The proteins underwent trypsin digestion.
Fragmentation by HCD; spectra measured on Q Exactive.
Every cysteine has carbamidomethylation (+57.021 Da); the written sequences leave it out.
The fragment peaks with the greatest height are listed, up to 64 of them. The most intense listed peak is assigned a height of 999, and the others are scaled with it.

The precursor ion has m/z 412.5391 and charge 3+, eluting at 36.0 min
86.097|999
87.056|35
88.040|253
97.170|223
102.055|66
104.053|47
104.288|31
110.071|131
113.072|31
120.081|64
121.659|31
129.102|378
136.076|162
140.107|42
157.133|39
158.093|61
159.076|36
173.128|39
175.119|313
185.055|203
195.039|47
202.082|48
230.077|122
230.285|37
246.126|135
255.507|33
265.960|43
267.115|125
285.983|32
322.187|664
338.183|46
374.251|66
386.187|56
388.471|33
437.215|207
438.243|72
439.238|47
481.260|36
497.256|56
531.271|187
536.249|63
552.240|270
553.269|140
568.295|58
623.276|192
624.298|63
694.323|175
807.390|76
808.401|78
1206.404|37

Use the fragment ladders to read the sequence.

At charge 3+, a precursor m/z of 412.5391 gives a neutral mass of 1234.595 Da.

y ions read from the C-terminal end; the starting point is water plus a proton (19.018):
y1 175.119: +156.101 = R
y2 322.187: +147.068 = F
y3 437.215: +115.028 = D
y4 552.240: +115.025 = D
y5 623.276: +71.036 = A
y6 694.323: +71.047 = A
y7 807.390: +113.067 = L/I
What is left from the last y ion to MH+: 428.21 = unidentified residues

So far the sequence reads (428.21 Da)LAADDFR, with masses in place of the unread parts. Any L could be I.

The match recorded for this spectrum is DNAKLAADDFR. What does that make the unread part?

Gap 428.21 -> DNAK (428.202)
The whole peptide comes to 1234.594 Da, against 1234.595 measured.

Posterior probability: 99%
Peak annotations: L/I immonium = 86.097; y2 = 322.187; y1 = 175.119; y4 = 552.240; a1 = 88.040; y3 = 437.215; y5 = 623.276; y6 = 694.323; b2 = 230.077; y7 = 807.390; F immonium = 120.081; y1-NH3 = 158.093; a2 = 202.082; N immonium = 87.056